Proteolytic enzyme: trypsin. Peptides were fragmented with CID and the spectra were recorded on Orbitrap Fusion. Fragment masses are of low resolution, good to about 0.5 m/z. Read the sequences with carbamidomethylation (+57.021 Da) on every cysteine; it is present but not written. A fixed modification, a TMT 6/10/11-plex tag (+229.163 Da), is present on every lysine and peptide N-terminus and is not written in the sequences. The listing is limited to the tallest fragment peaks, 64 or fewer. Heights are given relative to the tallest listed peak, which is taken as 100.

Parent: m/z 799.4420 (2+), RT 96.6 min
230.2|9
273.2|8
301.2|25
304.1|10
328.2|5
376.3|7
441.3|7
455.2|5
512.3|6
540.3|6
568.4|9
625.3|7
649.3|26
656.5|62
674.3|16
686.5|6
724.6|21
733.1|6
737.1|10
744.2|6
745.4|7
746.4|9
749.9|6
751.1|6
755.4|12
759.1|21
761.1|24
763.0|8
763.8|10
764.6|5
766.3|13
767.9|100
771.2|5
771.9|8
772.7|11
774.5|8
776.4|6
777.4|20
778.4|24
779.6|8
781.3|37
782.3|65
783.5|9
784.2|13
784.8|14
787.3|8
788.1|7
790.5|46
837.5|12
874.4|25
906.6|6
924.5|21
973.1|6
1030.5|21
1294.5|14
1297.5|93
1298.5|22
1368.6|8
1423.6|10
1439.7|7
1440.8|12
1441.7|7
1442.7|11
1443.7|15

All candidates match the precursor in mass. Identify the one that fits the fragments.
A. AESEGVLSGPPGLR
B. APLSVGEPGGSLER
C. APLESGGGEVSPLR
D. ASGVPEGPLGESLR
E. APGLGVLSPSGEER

The answer is E.

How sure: 99%
Peak assignments:
m/z 273.2: a1
m/z 301.2: b1
m/z 304.1: y2
m/z 455.2: b3
m/z 540.3: a4
m/z 568.4: b4
m/z 625.3: b5
m/z 649.3: y13^2
m/z 674.3: y6
m/z 724.6: b6
m/z 744.2: y7-17
m/z 761.1: y7
m/z 790.5: prec-18^2
m/z 837.5: b7
m/z 874.4: y8
m/z 906.6: b8-18
m/z 924.5: b8
m/z 1030.5: y10
m/z 1294.5: b12
m/z 1297.5: y13
m/z 1298.5: y13 13C
m/z 1423.6: b13